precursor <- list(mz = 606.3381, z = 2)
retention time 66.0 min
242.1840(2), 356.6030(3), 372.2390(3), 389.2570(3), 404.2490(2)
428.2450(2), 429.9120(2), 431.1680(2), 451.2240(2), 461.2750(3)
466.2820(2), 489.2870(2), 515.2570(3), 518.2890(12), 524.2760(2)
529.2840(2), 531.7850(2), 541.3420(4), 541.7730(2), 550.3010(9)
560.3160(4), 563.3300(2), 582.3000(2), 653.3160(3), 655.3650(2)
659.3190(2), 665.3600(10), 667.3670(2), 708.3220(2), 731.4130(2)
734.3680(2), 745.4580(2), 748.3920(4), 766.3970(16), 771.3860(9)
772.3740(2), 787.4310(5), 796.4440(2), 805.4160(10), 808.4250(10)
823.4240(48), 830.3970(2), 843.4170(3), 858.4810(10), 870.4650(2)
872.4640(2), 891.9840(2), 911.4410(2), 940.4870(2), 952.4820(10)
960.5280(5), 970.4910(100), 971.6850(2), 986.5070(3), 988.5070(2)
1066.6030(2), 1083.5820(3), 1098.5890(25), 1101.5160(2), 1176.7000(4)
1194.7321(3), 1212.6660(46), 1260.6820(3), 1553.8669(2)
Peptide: LKFGTFGGLGSK [secure]
Elemental formula: C57H90N14O15
Monoisotopic mass: 1210.6710 Da
Precursor error: -7.7 ppm
Cleavages seen: 8 of 11
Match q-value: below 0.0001
From protein: Neuroblast differentiation-associated protein AHNAK (AHNAK, Q09666)
Residues: 5820-5831
Residues whose order the peaks leave open: L9-K12
Peak assignments:
242.1840(2) = b2, 356.6030(3) = n/a, 372.2390(3) = n/a, 389.2570(3) = b3, 404.2490(2) = y4
428.2450(2) = n/a, 429.9120(2) = n/a, 431.1680(2) = n/a, 451.2240(2) = n/a, 461.2750(3) = y5
466.2820(2) = n/a, 489.2870(2) = n/a, 515.2570(3) = n/a, 518.2890(12) = y6, 524.2760(2) = b11-H2O^2+
529.2840(2) = n/a, 531.7850(2) = n/a, 541.3420(4) = n/a, 541.7730(2) = n/a, 550.3010(9) = n/a
560.3160(4) = n/a, 563.3300(2) = n/a, 582.3000(2) = n/a, 653.3160(3) = n/a, 655.3650(2) = n/a
659.3190(2) = n/a, 665.3600(10) = y7, 667.3670(2) = n/a, 708.3220(2) = n/a, 731.4130(2) = n/a
734.3680(2) = b7-NH3, 745.4580(2) = n/a, 748.3920(4) = y8-H2O, 766.3970(16) = y8, 771.3860(9) = n/a
772.3740(2) = n/a, 787.4310(5) = n/a, 796.4440(2) = n/a, 805.4160(10) = y9-H2O, 808.4250(10) = b8
823.4240(48) = y9, 830.3970(2) = n/a, 843.4170(3) = n/a, 858.4810(10) = n/a, 870.4650(2) = n/a
872.4640(2) = n/a, 891.9840(2) = n/a, 911.4410(2) = n/a, 940.4870(2) = n/a, 952.4820(10) = y10-H2O
960.5280(5) = b10-H2O, 970.4910(100) = y10, 971.6850(2) = n/a, 986.5070(3) = n/a, 988.5070(2) = n/a
1066.6030(2) = n/a, 1083.5820(3) = n/a, 1098.5890(25) = y11, 1101.5160(2) = n/a, 1176.7000(4) = n/a
1194.7321(3) = n/a, 1212.6660(46) = n/a, 1260.6820(3) = n/a, 1553.8669(2) = n/a

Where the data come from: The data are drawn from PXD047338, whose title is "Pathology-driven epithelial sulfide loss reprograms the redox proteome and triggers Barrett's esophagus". Species of origin: Homo sapiens. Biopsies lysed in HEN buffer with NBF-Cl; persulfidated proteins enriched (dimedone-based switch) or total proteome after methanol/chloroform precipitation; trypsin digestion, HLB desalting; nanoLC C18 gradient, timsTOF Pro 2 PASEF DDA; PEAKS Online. Experimental condition: material: esophageal biopsy. Digestion protease: trypsin. Instrument of acquisition: timsTOF Pro 2.